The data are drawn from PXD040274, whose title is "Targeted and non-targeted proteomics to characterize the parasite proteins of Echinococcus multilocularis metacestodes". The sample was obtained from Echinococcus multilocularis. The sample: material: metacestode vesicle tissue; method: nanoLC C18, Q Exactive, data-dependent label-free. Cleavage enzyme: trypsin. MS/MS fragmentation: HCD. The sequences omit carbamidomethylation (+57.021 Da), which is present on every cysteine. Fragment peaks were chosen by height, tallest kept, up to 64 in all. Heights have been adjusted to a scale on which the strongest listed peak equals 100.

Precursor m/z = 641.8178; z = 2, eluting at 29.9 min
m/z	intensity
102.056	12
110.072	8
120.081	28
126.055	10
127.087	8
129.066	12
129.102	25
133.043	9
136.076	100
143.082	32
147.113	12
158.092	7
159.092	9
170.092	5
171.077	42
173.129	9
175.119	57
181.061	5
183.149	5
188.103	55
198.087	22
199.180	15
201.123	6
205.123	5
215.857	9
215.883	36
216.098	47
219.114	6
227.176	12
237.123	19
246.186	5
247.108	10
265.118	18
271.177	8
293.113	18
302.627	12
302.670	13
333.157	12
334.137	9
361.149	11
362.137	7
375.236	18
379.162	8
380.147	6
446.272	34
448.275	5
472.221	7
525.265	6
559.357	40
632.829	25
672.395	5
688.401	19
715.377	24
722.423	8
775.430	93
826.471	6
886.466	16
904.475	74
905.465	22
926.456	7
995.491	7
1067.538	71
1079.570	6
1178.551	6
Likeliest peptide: NTYESEIASLR (prob. 99%)
Modifications: none; Elemental formula: C54H87N15O21; Calculated monoisotopic mass: 1281.6201 Da; Mass error: +0.7 ppm; Intensity explained: 63%; Source protein: Lamin dm0 (EmuJ_000973500, A0A068YB74); Location: 110-120; Taxon: Echinococcus multilocularis; Precursor neutral mass: 1281.621 Da
Annotation: 136.076 -> imm(Y), 775.430 -> y7, 904.475 -> y8, 1067.538 -> y9, 175.119 -> y1, 188.103 -> a2, 216.098 -> b2, 559.357 -> y5, 446.272 -> y4, 198.087 -> b2-H2O, 688.401 -> y6, 237.123 -> TY-CO internal, 293.113 -> YE internal, 265.118 -> TY internal, 375.236 -> y3, 886.466 -> y8-H2O, 102.056 -> imm(E), 361.149 -> b3-H2O, 247.108 -> TY-H2O internal, 173.129 -> SL-CO internal, 271.177 -> y2-NH3, 379.162 -> b3, 158.092 -> y1-NH3, 362.137 -> b3-NH3, 525.265 -> y9-H2O++, 201.123 -> SL internal, 380.147 -> YES internal